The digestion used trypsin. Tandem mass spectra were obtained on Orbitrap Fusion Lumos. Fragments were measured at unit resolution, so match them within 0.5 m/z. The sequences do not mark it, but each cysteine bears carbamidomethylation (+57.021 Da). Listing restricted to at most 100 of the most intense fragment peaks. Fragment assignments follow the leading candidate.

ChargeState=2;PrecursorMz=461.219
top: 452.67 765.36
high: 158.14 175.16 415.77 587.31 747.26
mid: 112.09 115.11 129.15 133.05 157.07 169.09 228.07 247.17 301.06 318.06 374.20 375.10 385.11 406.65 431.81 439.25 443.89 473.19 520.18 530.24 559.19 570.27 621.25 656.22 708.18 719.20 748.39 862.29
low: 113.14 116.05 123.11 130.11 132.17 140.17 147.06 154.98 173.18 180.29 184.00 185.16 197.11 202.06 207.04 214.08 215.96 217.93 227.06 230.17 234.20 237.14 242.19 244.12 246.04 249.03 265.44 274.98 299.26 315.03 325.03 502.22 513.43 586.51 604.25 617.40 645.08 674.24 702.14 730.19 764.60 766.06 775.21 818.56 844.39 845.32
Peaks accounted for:
175.16	y(1)+ +R
520.18	y(5)+
621.25	y(6)+ +T
765.36	y(8)+ +GS
214.08	b(2)+ +RG
301.06	b(3)+ +S
473.19	b(5)+ +TA
530.24	b(6)+ +G
587.31	b(7)+ +G
747.26	b(8)+ +C
157.07	y(1)-H2O+
158.14	y(1)-NH3+
318.06	y(2)-NH3+
604.25	y(6)-NH3+
197.11	b(2)-NH3+
385.11	b(4)-NH3+
570.27	b(7)-NH3+
730.19	b(8)-NH3+
129.15	a(1)+
452.67	prec-H2O++
748.39	b(8)+ isotope
Candidate: RGSTAGGCR - very strong
Mods: only the fixed ones
Molecular formula: C33H60N16O13S
Monoisotopic mass: 920.4246 Da
Matched intensity: 56%
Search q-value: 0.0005
Measured neutral mass: 920.423 Da